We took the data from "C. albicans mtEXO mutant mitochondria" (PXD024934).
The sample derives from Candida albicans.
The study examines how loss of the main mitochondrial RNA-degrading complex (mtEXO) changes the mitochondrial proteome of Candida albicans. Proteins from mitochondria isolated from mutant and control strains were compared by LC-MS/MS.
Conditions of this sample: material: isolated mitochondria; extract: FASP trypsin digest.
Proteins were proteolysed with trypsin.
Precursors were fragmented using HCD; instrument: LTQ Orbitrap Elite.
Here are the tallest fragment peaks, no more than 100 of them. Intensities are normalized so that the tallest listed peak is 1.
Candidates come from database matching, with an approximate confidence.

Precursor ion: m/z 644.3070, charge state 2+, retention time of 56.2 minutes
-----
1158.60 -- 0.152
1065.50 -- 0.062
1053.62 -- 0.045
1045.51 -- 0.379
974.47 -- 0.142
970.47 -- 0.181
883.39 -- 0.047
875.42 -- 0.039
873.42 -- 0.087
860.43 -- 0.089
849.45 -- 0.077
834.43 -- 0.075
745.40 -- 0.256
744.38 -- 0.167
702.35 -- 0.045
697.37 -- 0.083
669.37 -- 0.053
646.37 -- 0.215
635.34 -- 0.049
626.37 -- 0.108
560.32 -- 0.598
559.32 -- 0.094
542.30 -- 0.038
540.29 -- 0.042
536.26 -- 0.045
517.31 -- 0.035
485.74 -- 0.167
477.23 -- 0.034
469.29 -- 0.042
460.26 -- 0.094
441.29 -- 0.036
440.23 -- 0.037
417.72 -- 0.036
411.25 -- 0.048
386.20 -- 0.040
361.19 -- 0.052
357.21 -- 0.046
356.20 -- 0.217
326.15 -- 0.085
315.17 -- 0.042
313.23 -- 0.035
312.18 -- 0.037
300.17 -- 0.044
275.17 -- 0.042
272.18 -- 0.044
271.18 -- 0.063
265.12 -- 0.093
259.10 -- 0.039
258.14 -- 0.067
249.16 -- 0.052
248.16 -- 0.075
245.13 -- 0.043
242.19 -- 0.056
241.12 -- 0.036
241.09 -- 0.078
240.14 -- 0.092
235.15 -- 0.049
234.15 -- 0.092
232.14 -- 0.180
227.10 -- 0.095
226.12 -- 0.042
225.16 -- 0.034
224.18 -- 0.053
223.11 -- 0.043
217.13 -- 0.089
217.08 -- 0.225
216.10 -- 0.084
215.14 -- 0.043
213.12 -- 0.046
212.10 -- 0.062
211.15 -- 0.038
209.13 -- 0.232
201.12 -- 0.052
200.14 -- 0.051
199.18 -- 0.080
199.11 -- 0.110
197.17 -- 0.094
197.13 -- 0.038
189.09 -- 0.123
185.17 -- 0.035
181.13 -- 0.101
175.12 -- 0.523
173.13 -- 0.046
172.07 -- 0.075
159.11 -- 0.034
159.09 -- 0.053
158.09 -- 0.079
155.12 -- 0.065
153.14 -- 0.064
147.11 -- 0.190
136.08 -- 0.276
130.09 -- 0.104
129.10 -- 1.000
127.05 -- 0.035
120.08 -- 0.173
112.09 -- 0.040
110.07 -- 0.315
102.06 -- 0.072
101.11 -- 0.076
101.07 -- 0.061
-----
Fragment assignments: 175.12 y1+ +R, 312.18 y2+ +H, 411.25 y3+ +V, 540.29 y4+ +E, 744.38 y6+ +GF, 873.42 y7+ +E, 970.47 y8+ +P, 485.74 y8++, 536.26 y9++ +T, 217.08 b2+ +SE, 158.09 y1-NH3+, 477.23 y8-NH3++, 189.09 a2+, 102.06 E immonium, 110.07 H immonium, 112.09 R-NH3 immonium, 120.08 F immonium
Suggested sequence: SETPEGFEVHR, 0.99
Elemental formula: C55H82N16O20
Monoisotopic mass: 1286.5891 Da
Bond coverage: 8 of 10
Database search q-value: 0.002
Source protein: 2-oxoglutarate dehydrogenase, mitochondrial (KGD1, A0A1D8PJ26)
Location: 604-614
Species: Candida albicans
Observed mass: 1286.599 Da
Specificity: one end was not made by the enzyme